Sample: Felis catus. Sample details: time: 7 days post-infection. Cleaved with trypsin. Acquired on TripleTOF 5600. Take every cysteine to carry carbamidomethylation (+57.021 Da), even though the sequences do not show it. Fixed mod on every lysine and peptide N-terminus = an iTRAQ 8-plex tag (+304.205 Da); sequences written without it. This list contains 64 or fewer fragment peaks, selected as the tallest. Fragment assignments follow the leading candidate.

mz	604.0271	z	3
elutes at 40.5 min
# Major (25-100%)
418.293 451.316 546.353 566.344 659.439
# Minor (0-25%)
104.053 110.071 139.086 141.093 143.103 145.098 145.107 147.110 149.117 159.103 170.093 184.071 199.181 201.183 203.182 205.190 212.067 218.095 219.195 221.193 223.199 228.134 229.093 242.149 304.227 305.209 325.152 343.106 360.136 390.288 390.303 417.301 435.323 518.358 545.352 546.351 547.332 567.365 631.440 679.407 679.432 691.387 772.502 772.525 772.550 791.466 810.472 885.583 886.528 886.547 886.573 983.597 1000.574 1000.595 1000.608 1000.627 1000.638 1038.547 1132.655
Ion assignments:
mz,ion
451.316,y1+ +K
566.344,y2+ +D
679.432,y3+ +L
810.472,y4+ +M
1038.547,y6+ +NN
418.293,b1+ +I
546.353,b2+ +Q
659.439,b3+ +L
772.525,b4+ +I
886.573,b5+ +N
1000.608,b6+ +N
983.597,b6-NH3+
390.303,a1+
518.358,a2+
631.440,a3+
228.134,int IN
229.093,int NN
242.149,int QL
360.136,int NNM
104.053,imm(M)
Interpretation: IQLINNMLDK (secure, 99%)
Mods: only the fixed ones
Formula: C66[13C]14H140N20[15N]2O22S
Intensity explained: 62%
Bond coverage: 9 of 9
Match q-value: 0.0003
Source protein: Phosphoglycerate kinase (PGK1, A0ABI7VS88)
Location: 221-230
Species: Felis catus
Neutral mass: 1809.059 Da
Residues whose order the peaks leave open: none